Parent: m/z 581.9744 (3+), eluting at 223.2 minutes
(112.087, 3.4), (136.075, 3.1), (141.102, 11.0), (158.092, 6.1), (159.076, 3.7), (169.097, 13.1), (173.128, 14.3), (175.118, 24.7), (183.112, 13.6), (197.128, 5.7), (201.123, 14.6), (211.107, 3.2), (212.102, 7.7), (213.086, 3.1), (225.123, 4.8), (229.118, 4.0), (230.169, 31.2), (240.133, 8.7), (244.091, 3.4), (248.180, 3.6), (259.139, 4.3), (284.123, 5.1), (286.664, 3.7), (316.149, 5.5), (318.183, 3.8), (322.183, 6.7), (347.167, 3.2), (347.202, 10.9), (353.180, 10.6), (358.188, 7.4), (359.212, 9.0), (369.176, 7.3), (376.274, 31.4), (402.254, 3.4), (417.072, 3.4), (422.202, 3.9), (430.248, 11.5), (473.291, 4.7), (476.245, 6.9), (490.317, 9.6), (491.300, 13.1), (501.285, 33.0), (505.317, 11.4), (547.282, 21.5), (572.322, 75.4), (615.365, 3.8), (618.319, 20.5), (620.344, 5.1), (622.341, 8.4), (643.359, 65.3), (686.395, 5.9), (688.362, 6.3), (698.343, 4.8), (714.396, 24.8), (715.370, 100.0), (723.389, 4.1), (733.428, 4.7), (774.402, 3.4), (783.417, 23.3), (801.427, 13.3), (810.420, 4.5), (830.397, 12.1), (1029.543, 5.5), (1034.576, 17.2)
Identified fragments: y1 +R 175.118, y3 +AT 347.202, y4 +E 476.245, y5 +A 547.282, y6 +A 618.319, y7 +P 715.370, y7²⁺ 358.188, y8 +D 830.397, b1 +[+229.1629]-E 359.212, b2 +A 430.248, b3 +A 501.285, b4 +A 572.322, b5 +A 643.359, b6 +A 714.396, b7 +S 801.427, b9 +LD 1029.543, y1-NH3 158.092, y2-NH3 259.139, y7-NH3 698.343, b7-H2O 783.417, a2 402.254, a3 473.291, a5 615.365, int. PA-CO 141.102, int. AS 159.076, int. PA 169.097, int. SL-CO 173.128, int. SL-H2O 183.112, int. SL 201.123, int. DP 213.086, int. LD 229.118, int. PAA 240.133, int. DPA 284.123, int. SLD 316.149, int. PAAE 369.176, R-NH3 immonium 112.087, intact tag 230.169
Call: [+229.1629]-EAAAAASLDPAAEATR
Certainty: 99%
Competing matches: none
Mods: a TMT 6/10/11-plex tag on the N-terminus | Formula: C70[13C]4H123N20[15N]O27 | Mass error: +0.7 ppm | Matched intensity: 77% | Bonds covered: 14 of 15 | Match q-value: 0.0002 | Protein match: Uncharacterized protein (CHLRE_07g354850v5, A0A2K3DLM1) | Residues: 1321-1336 | Protein's organism: Chlamydomonas reinhardtii | Observed mass: 1742.901 Da

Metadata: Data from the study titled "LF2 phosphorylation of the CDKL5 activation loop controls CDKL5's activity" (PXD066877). Species: Chlamydomonas reinhardtii. The sample: method: TMT 6-plex, Q Exactive Plus. Enzymatic digestion was performed using trypsin. The peptide ions were fragmented by HCD.